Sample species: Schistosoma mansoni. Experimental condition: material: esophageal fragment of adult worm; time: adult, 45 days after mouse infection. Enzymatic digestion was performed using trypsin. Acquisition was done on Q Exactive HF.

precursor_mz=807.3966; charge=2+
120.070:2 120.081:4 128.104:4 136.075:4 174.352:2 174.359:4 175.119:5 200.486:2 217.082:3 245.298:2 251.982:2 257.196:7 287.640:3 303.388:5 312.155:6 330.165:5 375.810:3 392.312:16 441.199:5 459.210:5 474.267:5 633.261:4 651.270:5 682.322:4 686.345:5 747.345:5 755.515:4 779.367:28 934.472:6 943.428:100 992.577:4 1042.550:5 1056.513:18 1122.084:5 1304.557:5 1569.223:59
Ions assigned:
175.119  y1 +R
474.267  y4 +EGL
686.345  y6 +PD
943.428  y8 +PC(+57.02)
1056.513  y9 +I
217.082  b2 +ES
330.165  b3 +L
459.210  b4 +E
312.155  b3-H2O
441.199  b4-H2O
Top candidate: ESLEVIPC(+57.02)PDEGLR (confidence 99%)
Modifications: carbamidomethylation on C8 | Precursor error: +1.2 ppm | Share of listed intensity explained: 45% | Precursor neutral mass: 1612.779 Da | Order taken from the database: E1-S2, P7-C8, P9-D10, E11-L13